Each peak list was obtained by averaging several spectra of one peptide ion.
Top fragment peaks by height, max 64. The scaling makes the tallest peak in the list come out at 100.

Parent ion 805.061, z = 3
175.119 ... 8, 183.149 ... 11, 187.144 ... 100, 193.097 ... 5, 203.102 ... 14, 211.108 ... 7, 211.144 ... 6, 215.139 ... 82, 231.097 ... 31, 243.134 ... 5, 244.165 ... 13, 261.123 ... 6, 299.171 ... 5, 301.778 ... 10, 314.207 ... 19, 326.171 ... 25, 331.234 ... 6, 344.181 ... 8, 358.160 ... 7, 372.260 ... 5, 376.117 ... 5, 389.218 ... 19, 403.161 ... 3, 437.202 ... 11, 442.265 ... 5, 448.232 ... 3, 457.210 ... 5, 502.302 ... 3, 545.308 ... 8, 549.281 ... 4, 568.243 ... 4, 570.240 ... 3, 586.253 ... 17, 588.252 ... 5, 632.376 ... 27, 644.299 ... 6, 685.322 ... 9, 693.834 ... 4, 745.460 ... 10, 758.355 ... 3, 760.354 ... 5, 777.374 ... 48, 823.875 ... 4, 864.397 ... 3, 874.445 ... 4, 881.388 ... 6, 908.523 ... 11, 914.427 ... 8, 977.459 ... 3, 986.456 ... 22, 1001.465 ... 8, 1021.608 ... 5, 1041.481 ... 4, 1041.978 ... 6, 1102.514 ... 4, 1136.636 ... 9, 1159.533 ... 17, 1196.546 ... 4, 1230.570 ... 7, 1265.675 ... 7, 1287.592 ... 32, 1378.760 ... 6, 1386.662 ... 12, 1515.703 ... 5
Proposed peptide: TIVQPLDMEVGAGTSHPMTC[Carbamidomethyl]LR, 99%
Formula: C101H169N29O33S3; Theoretical neutral mass: 2412.1600 Da; Intensity explained: 66%; Source protein: Glycine--tRNA ligase alpha subunit (glyQ, P00960); Protein's organism: Escherichia coli; Order taken from the database: T1-I2, P5-L6, P17-M18, C20-L21
Assignments: 175.119 [y1 +R], 448.232 [y3 +C[Carbamidomethyl]L], 549.281 [y4 +T], 777.374 [y6 +PM], 914.427 [y7 +H], 1001.465 [y8 +S], 1102.514 [y9 +T], 1159.533 [y10 +G], 1230.570 [y11 +A], 1287.592 [y12 +G], 644.299 [y12++], 1386.662 [y13 +V], 693.834 [y13++], 1515.703 [y14 +E], 758.355 [y14++], 823.875 [y15++ +M], 881.388 [y16++ +D], 986.456 [y18++ +PL], 215.139 [b2 +TI], 314.207 [b3 +V], 442.265 [b4 +Q], 760.354 [y6-NH3], 685.322 [y13-NH3++], 977.459 [y18-H2O++], 1041.481 [y19-H2O++], 1041.978 [y19-NH3++], 187.144 [a2], 183.149 [int(PL-CO)], 211.144 [int(PL)], 326.171 [int(PLD)], 376.117 [int(DME)], 457.210 [int(PLDM)], 586.253 [int(PLDME)]

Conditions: Origin (species): Escherichia coli. Fragmentation type: HCD.